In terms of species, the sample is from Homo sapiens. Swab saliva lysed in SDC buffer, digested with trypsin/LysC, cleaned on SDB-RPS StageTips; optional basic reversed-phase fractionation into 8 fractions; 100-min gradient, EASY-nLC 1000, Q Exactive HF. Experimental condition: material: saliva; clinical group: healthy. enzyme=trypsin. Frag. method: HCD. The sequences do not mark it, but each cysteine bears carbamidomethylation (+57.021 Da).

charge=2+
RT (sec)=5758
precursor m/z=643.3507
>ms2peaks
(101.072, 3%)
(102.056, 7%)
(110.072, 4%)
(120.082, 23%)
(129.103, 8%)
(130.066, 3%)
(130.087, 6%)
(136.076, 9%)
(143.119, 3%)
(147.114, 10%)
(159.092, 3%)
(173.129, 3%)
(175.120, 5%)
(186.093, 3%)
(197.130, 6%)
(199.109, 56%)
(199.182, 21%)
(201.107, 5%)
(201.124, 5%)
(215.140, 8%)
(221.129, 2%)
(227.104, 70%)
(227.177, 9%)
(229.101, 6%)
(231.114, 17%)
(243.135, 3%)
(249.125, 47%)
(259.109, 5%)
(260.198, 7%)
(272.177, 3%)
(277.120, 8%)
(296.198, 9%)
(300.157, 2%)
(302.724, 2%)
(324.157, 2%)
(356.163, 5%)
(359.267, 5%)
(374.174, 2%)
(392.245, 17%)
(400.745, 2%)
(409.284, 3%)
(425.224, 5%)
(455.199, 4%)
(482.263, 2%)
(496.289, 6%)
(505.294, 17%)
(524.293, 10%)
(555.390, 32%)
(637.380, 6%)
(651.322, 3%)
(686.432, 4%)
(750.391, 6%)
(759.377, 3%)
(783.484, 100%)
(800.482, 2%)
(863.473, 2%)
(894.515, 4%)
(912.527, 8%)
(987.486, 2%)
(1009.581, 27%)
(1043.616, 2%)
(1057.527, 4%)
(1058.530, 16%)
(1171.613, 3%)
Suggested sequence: Q[+0.9840]FPEPMPVVLK
Posterior probability: 99%
PTMs: deamidation on Q1
Formula: C61H96N12O16S
Mass error: +6.3 ppm
Share of listed intensity explained: 78%
Bond coverage: 8 of 10
From protein: BPI fold-containing family B member 2 (BPIFB2, Q8N4F0)
Precursor neutral mass: 1284.687 Da
Fragment ions: 783.48 y7 | 227.10 int(PE) | 199.11 int(PE-CO) | 249.13 a2 | 555.39 y5 | 1009.58 y9 | 120.08 immonium F | 505.29 y9²⁺ | 392.25 y7²⁺ | 147.11 y1 | 524.29 int(PMPVV) | 296.20 int(PVV) | 129.10 y1-H2O | 277.12 b2 | 912.53 y8 | 102.06 a1 | 260.20 y2 | 229.10 int(PM) | 496.29 y9-H2O²⁺ | 637.38 int(PMPVVL) | 130.09 y1-NH3 | 197.13 int(PV) | 425.22 int(PMPV) | 359.27 y3 | 201.11 int(PM-CO) | 356.16 b3-H2O | 259.11 b2-H2O | 894.52 y8-H2O | 686.43 y6 | 455.20 int(PEPM) | 409.28 int(PVVL) | 651.32 int(PEPMPV) | 324.16 int(PEP) | 374.17 b3